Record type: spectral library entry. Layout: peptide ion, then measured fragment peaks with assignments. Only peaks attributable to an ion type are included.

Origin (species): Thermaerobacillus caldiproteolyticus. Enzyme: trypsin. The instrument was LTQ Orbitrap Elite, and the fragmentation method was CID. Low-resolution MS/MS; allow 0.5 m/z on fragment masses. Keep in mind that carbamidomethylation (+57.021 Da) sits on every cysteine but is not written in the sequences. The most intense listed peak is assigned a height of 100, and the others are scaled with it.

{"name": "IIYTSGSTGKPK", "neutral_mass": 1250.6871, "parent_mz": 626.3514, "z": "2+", "ions": [
  {"mz": 199.07, "intensity": 16, "label": "a2"},
  {"mz": 226.10, "intensity": 5, "label": "y2-H2O"},
  {"mz": 227.07, "intensity": 16, "label": "b2 or y2-NH3"},
  {"mz": 244.27, "intensity": 14, "label": "y2"},
  {"mz": 381.31, "intensity": 8, "label": "y8++"},
  {"mz": 390.18, "intensity": 6, "label": "b3"},
  {"mz": 412.22, "intensity": 12, "label": "y4-NH3"},
  {"mz": 429.13, "intensity": 10, "label": "y4"},
  {"mz": 491.44, "intensity": 6, "label": "b4"},
  {"mz": 513.42, "intensity": 100, "label": "y10++"},
  {"mz": 530.49, "intensity": 5, "label": "y5"},
  {"mz": 560.23, "intensity": 5, "label": "b5-H2O"},
  {"mz": 569.80, "intensity": 15, "label": "y11++"},
  {"mz": 607.34, "intensity": 12, "label": "a6"},
  {"mz": 674.44, "intensity": 32, "label": "y7"},
  {"mz": 675.51, "intensity": 7, "label": "y7 isotope"},
  {"mz": 761.42, "intensity": 46, "label": "y8"},
  {"mz": 762.37, "intensity": 12, "label": "y8 isotope"},
  {"mz": 844.47, "intensity": 5, "label": "y9-H2O"},
  {"mz": 862.48, "intensity": 50, "label": "y9"},
  {"mz": 863.47, "intensity": 21, "label": "y9 isotope"},
  {"mz": 1007.61, "intensity": 8, "label": "y10-H2O"},
  {"mz": 1008.69, "intensity": 15, "label": "b10"},
  {"mz": 1009.70, "intensity": 7, "label": "b10 isotope"},
  {"mz": 1025.55, "intensity": 78, "label": "y10"},
  {"mz": 1026.56, "intensity": 42, "label": "y10 isotope"}
]}
Confidence: 99%

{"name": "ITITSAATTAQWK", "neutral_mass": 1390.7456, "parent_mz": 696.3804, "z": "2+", "ions": [
  {"mz": 310.21, "intensity": 11, "label": "b3-H2O"},
  {"mz": 333.21, "intensity": 24, "label": "y2"},
  {"mz": 411.25, "intensity": 7, "label": "b4-H2O"},
  {"mz": 429.32, "intensity": 16, "label": "b4"},
  {"mz": 443.23, "intensity": 10, "label": "y3-H2O"},
  {"mz": 461.28, "intensity": 22, "label": "y3"},
  {"mz": 498.26, "intensity": 28, "label": "b5-H2O"},
  {"mz": 515.31, "intensity": 39, "label": "y4-NH3"},
  {"mz": 532.33, "intensity": 45, "label": "y4"},
  {"mz": 533.31, "intensity": 14, "label": "y4 isotope"},
  {"mz": 569.37, "intensity": 26, "label": "b6-H2O"},
  {"mz": 587.35, "intensity": 15, "label": "b6"},
  {"mz": 589.45, "intensity": 19, "label": "y11++"},
  {"mz": 633.40, "intensity": 36, "label": "y5"},
  {"mz": 634.59, "intensity": 10, "label": "y5 isotope"},
  {"mz": 640.43, "intensity": 20, "label": "b7-H2O"},
  {"mz": 658.42, "intensity": 20, "label": "b7"},
  {"mz": 687.54, "intensity": 26, "label": "p-H2O++"},
  {"mz": 717.41, "intensity": 31, "label": "y6-NH3"},
  {"mz": 718.38, "intensity": 16, "label": "y6-NH3 isotope"},
  {"mz": 734.45, "intensity": 69, "label": "y6"},
  {"mz": 735.48, "intensity": 21, "label": "y6 isotope"},
  {"mz": 741.52, "intensity": 12, "label": "b8-H2O"},
  {"mz": 805.51, "intensity": 100, "label": "y7"},
  {"mz": 806.57, "intensity": 24, "label": "y7 isotope"},
  {"mz": 842.51, "intensity": 16, "label": "b9-H2O"},
  {"mz": 876.51, "intensity": 40, "label": "y8"},
  {"mz": 877.53, "intensity": 18, "label": "y8 isotope"},
  {"mz": 913.55, "intensity": 15, "label": "b10-H2O"},
  {"mz": 931.44, "intensity": 8, "label": "b10"},
  {"mz": 963.57, "intensity": 51, "label": "y9"},
  {"mz": 964.49, "intensity": 23, "label": "y9 isotope"},
  {"mz": 1059.62, "intensity": 13, "label": "b11"},
  {"mz": 1060.69, "intensity": 8, "label": "b11 isotope"},
  {"mz": 1064.61, "intensity": 44, "label": "y10"},
  {"mz": 1065.64, "intensity": 24, "label": "y10 isotope"},
  {"mz": 1177.77, "intensity": 22, "label": "y11"},
  {"mz": 1245.69, "intensity": 9, "label": "b12"}
]}
Confidence: 99%

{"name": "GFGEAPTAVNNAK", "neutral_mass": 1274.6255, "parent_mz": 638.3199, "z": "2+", "ions": [
  {"mz": 187.05, "intensity": 4, "label": "b2-H2O"},
  {"mz": 332.08, "intensity": 17, "label": "y3"},
  {"mz": 391.15, "intensity": 5, "label": "b4"},
  {"mz": 407.70, "intensity": 3, "label": "y8++"},
  {"mz": 434.15, "intensity": 6, "label": "a5"},
  {"mz": 443.29, "intensity": 5, "label": "y9++"},
  {"mz": 444.22, "intensity": 12, "label": "b5-H2O"},
  {"mz": 446.21, "intensity": 13, "label": "y4"},
  {"mz": 462.17, "intensity": 19, "label": "b5"},
  {"mz": 463.06, "intensity": 4, "label": "b5 isotope"},
  {"mz": 536.26, "intensity": 7, "label": "y11++"},
  {"mz": 559.32, "intensity": 4, "label": "b6"},
  {"mz": 717.33, "intensity": 2, "label": "y7"},
  {"mz": 731.28, "intensity": 4, "label": "b8"},
  {"mz": 796.40, "intensity": 2, "label": "y8-H2O"},
  {"mz": 814.46, "intensity": 100, "label": "y8"},
  {"mz": 815.45, "intensity": 29, "label": "y8 isotope"},
  {"mz": 830.38, "intensity": 9, "label": "b9"},
  {"mz": 885.49, "intensity": 27, "label": "y9"},
  {"mz": 886.48, "intensity": 8, "label": "y9 isotope"},
  {"mz": 1071.52, "intensity": 5, "label": "y11"}
]}
Confidence: 99%